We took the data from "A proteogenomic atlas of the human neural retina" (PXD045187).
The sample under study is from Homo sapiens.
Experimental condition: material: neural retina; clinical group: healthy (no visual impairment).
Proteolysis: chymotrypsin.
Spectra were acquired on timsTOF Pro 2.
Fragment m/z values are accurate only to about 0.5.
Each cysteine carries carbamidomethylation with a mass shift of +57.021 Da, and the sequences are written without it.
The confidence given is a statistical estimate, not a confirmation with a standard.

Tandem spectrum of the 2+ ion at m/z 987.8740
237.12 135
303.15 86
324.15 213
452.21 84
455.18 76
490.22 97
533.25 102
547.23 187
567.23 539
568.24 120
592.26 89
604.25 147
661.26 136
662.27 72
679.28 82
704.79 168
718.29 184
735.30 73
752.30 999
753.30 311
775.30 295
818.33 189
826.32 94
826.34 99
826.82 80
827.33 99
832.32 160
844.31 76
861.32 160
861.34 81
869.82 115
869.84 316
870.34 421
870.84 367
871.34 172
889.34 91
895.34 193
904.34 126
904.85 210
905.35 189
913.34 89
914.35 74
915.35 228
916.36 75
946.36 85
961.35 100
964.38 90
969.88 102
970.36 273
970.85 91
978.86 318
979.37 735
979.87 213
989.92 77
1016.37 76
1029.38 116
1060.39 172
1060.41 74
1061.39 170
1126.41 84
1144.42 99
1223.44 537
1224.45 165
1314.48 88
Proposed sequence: NSSSGGGGGGGGGGNYGQDQSSM
Certainty: firm, 99%
Elemental formula: C73H111N27O36S
Error: -3.6 ppm
Matched intensity: 54%
Bonds covered: 15 of 22
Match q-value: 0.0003
From protein: RNA-binding protein FUS (FUS, P35637)
Protein positions: 162-184
Species: Homo sapiens
Neutral mass: 1973.733 Da
Specificity: one end was not made by the enzyme
Residues the ladder does not order: N1-G6, G17-Q18, S22-M23
Peak identities: y2 at 237.12; y3 at 324.15; y4 at 452.21; y5 at 567.23; y7 at 752.30; y8 at 915.35; y9 at 1029.38; y14 at 1314.48; b6 at 490.22; b7 at 547.23; b8 at 604.25; b9 at 661.26; b10 at 718.29; b11 at 775.30; b12 at 832.32; b13 at 889.34; b14 at 946.36; b15 at 1060.39; b16 at 1223.44; y7-NH3 at 735.30; y11-NH3 at 1126.41; a13 at 861.32; precursor-H2O(2+) at 979.37; y5 iso1 at 568.24; b9 iso1 at 662.27; y7 iso1 at 753.30; y8 iso1 at 916.36; b16 iso1 at 1224.45